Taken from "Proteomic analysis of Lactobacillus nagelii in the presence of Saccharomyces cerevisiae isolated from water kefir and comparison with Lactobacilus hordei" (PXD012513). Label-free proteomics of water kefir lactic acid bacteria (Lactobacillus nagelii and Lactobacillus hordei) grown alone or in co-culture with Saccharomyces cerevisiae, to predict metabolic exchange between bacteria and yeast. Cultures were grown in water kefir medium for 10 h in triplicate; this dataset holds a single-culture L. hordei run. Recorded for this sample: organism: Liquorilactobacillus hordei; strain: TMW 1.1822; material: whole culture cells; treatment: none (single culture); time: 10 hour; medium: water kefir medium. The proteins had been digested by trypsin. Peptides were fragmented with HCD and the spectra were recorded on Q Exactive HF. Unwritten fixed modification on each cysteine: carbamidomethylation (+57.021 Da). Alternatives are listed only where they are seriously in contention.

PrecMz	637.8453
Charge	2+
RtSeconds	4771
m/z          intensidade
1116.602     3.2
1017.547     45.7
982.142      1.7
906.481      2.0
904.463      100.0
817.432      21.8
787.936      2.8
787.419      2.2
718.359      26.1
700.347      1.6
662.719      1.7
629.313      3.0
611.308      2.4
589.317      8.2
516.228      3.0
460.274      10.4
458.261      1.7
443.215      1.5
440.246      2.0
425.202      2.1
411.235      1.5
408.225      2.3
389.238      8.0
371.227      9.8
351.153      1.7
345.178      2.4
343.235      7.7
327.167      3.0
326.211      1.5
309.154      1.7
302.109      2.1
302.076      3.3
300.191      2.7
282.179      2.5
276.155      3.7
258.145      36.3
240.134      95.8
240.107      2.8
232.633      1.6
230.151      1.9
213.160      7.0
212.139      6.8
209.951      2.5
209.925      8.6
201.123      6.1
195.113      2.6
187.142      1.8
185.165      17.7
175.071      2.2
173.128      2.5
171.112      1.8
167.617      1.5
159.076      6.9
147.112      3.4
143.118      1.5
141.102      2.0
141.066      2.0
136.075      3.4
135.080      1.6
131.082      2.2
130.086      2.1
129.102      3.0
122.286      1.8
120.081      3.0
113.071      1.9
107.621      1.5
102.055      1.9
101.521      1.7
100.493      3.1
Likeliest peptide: GTVISVEEALEK - 99%
Modified residues: none
Calculated mass: 1273.6765 Da
Mass error: -0.4 ppm
Stretches of unproven order: G1-T2
Annotation:
| m/z | ion |
|---|---|
| 102.055 | imm(E) |
| 129.102 | y1-H2O |
| 130.086 | y1-NH3 |
| 131.082 | a2 |
| 141.066 | b2-H2O |
| 147.112 | y1 |
| 159.076 | b2 |
| 173.128 | internal TV-CO |
| 185.165 | internal VI-CO |
| 201.123 | internal TV |
| 213.160 | internal VI |
| 230.151 | a3 |
| 240.134 | b3-H2O |
| 258.145 | b3 |
| 276.155 | y2 |
| 282.179 | internal VIS-H2O |
| 300.191 | internal VIS |
| 343.235 | a4 |
| 371.227 | b4 |
| 389.238 | y3 |
| 440.246 | b5-H2O |
| 443.215 | internal EEAL |
| 458.261 | b5 |
| 460.274 | y4 |
| 589.317 | y5 |
| 700.347 | y6-H2O |
| 718.359 | y6 |
| 817.432 | y7 |
| 904.463 | y8 |
| 1017.547 | y9 |
| 1116.602 | y10 |